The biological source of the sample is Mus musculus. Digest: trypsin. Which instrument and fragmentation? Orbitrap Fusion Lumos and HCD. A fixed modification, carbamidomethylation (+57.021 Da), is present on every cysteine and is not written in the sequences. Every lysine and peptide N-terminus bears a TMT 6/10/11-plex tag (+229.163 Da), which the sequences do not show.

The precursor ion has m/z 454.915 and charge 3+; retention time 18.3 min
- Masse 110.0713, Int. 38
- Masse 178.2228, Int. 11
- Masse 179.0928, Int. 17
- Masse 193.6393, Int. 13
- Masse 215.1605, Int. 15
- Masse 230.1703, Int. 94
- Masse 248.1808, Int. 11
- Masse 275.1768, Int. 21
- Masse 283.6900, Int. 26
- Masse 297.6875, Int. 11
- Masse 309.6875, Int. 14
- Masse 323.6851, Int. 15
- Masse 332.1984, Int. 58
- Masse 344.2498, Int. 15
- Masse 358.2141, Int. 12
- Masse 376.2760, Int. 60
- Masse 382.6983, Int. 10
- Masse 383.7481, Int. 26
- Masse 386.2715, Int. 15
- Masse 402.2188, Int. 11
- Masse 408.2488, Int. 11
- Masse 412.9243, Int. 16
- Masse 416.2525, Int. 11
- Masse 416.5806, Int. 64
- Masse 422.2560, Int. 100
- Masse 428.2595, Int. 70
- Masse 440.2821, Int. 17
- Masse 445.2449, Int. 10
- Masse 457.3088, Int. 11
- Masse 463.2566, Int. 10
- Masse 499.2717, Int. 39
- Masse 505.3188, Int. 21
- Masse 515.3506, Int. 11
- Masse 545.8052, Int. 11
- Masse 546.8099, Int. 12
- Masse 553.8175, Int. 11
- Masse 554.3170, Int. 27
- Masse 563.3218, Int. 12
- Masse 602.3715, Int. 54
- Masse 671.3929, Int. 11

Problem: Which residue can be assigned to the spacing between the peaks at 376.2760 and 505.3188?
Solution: Here the gap is 129.0428, a match for glutamate (E) with its residue mass of 129.0426.

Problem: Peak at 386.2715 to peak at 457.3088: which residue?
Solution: It works out to 71.0373, which fits alanine (A) (residue mass 71.0371).

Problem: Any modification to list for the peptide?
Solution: Yes; phosphorylation on S4.

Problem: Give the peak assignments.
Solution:
ion	m/z
immonium H	110.07
b1++	193.64
intact tag	230.17
b3++	297.69
b4-H3PO4++	332.20
y1+	376.28
b1+	386.27
precursor-H3PO4+++	422.26
b2-NH3+	440.28
b6-H3PO4++	445.24
b2+	457.31
y2+	505.32
y3+	602.37
y4-H3PO4+	671.39

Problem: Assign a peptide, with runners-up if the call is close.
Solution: RAHS[Phospho]PEK
Chance of being right: 99%

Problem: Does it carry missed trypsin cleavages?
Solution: It contains 1, located after R1.